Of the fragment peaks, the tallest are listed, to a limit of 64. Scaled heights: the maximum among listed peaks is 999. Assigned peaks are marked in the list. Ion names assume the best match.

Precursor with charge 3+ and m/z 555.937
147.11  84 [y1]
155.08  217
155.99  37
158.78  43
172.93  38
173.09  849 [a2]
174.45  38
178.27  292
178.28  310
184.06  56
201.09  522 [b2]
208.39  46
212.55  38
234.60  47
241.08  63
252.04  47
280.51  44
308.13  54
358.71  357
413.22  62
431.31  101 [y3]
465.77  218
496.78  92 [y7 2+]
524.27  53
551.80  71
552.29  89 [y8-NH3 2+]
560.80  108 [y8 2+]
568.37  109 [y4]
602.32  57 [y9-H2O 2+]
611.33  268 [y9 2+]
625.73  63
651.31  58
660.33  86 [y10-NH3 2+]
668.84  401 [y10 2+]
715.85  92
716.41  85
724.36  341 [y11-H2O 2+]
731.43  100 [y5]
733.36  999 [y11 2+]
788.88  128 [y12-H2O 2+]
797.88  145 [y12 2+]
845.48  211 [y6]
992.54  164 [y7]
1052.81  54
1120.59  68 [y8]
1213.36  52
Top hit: AEEDTQFNYHRKK
Conf.: 99%
Lower-ranked matches: -
Modified residues: none; Calculated monoisotopic mass: 1664.7907 Da; Matched intensity: 66%; Precursor neutral mass: 1664.789 Da; Order not shown by the fragments: R11-K12

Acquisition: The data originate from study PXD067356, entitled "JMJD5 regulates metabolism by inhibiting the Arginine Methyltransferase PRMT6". Species listed for the study: Homo sapiens and Mus musculus. Sample conditions: genotype: JMJD5 wild type. The proteins underwent trypsin digestion. The fragmentation method was HCD, and the measurements were made on Orbitrap Fusion Lumos.